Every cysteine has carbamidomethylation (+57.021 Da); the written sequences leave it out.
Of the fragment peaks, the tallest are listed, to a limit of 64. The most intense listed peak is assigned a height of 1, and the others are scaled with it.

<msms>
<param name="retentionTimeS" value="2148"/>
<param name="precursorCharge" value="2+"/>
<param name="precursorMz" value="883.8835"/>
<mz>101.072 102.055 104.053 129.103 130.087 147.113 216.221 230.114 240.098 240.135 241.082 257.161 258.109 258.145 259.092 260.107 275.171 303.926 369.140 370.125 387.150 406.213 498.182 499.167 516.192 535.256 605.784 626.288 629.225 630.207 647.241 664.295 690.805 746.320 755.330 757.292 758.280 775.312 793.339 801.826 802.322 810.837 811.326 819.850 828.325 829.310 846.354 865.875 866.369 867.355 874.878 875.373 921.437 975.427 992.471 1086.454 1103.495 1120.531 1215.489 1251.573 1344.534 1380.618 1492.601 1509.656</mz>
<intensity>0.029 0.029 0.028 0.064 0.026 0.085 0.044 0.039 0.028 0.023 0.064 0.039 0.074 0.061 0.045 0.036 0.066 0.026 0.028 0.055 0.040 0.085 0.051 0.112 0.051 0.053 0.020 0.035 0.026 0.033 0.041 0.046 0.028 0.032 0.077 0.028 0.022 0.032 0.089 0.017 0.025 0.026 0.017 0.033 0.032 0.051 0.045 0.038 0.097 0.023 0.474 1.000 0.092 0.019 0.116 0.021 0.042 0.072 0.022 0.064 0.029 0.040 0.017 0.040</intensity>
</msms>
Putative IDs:
  QEEEMQAKEEEMQK: high, 99%
Mods: none; Precursor error: +1.5 ppm; Bonds covered: 13 of 13; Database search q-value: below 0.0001; Protein: Myosin-11 (Myh11, O08638); Protein positions: 850-863; Measured neutral mass: 1765.752 Da; Order not fixed by the main ion series: none
Ions assigned:
a1: 101.072
immonium E: 102.055
immonium M: 104.053
y1-H2O: 129.103
y1-NH3: 130.087
y1: 147.113
a2: 230.114
b2-H2O: 240.098
b2-NH3: 241.082
y2-H2O: 257.161
b2: 258.109
y2-NH3: 258.145
int(EE): 259.092
int(MQ): 260.107
y2: 275.171
b3-H2O: 369.140
b3-NH3: 370.125
b3: 387.150
y3: 406.213
b4-H2O: 498.182
b4-NH3: 499.167
b4: 516.192
y4: 535.256
y10²⁺: 626.288
b5-H2O: 629.225
b5-NH3: 630.207
b5: 647.241
y5: 664.295
y11²⁺: 690.805
y12-H2O²⁺: 746.320
y12²⁺: 755.330
b6-H2O: 757.292
b6-NH3: 758.280
y6: 793.339
b13-H2O²⁺: 801.826
b13-NH3²⁺: 802.322
b13²⁺: 810.837
y13-NH3²⁺: 811.326
y13²⁺: 819.850
b7-H2O: 828.325
b7-NH3: 829.310
parent-H2O²⁺: 874.878
parent-NH3²⁺: 875.373
y7: 921.437
y8: 992.471
b9-NH3: 1086.454
y9-NH3: 1103.495
y9: 1120.531
b10-NH3: 1215.489
y10: 1251.573
b11-NH3: 1344.534
y11: 1380.618
b12: 1492.601
y12: 1509.656

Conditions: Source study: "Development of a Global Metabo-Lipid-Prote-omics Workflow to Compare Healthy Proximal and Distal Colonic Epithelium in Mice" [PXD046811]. Organism of origin: Mus musculus. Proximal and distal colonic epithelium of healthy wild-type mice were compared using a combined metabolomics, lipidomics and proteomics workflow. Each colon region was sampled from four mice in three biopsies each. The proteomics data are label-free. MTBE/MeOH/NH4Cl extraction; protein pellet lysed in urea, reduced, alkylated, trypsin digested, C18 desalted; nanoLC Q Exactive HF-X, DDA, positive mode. Recorded for this sample: genotype: wild type; health: healthy. The protease used was trypsin. Mass spectrometer Q Exactive HF-X, fragmentation HCD.